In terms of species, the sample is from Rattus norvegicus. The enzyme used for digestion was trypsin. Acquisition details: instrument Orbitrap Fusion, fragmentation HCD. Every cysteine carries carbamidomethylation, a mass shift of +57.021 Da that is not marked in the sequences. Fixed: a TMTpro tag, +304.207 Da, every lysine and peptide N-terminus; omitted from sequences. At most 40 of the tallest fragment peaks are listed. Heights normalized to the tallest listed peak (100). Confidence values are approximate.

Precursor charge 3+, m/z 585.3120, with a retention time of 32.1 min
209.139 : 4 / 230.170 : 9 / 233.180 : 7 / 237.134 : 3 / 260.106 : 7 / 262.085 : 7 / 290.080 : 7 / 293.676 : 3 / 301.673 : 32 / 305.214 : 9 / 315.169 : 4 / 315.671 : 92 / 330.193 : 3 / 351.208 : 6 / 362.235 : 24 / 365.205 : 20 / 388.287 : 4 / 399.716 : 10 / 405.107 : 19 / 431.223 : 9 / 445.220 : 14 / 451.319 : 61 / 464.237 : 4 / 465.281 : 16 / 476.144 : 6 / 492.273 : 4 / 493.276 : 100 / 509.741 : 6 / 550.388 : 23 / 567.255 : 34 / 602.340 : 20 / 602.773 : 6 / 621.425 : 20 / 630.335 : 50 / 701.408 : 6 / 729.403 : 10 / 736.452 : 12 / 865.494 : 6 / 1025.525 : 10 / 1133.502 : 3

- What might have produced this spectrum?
  - GMHVCEDAVK (prob. 99%)

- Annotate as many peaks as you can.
  493.276 (b2); 315.671 (b3^2); 451.319 (y1); 630.335 (b3); 567.255 (b7^2); 362.235 (b1); 550.388 (y2); 621.425 (y3); 602.340 (a3); 365.205 (b4^2); 405.107 (int CED); 465.281 (a2); 445.220 (b5^2); 736.452 (y4); 729.403 (b4); 1025.525 (y6); 305.214 (cleaved tag); 290.080 (int CE); 262.085 (int CE-CO); 260.106 (int VC); 476.144 (int CEDA); 865.494 (y5); 602.773 (b8^2); 509.741 (b6^2); 701.408 (a4); 209.139 (int HV-CO); 237.134 (int HV); 1133.502 (b7)